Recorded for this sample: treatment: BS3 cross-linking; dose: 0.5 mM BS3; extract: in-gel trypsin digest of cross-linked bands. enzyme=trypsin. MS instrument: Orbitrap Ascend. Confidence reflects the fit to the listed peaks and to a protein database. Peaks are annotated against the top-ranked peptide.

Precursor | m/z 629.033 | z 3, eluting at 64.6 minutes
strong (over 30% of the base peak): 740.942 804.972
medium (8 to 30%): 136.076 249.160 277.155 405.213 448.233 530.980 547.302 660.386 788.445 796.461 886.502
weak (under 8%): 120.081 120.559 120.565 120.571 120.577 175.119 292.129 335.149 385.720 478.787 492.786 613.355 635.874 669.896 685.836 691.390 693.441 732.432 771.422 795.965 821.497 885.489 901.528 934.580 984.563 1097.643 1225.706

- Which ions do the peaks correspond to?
  y1 at 175.119, y2 at 335.149, y3 at 448.233, y4 at 547.302, y5 at 660.386, y6 at 788.445, y7 at 901.528, y10(2+) at 635.874, y12(2+) at 740.942, y13(2+) at 804.972, y14(2+) at 886.502, b2 at 277.155, b3 at 405.213, b7 at 885.489, b8 at 984.563, b8(2+) at 492.786, b9 at 1097.643, b10 at 1225.706, b10(2+) at 613.355, b11(2+) at 669.896, y6-NH3 at 771.422, y12-NH3(2+) at 732.432, y13-NH3(2+) at 796.461, a2 at 249.160, int. YQ at 292.129, int. PLRNVL at 693.441, imm. Y at 136.076

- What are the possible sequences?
  IYQPLRNVLQLVIC[Carbamidomethyl]R
Match probability: 0.99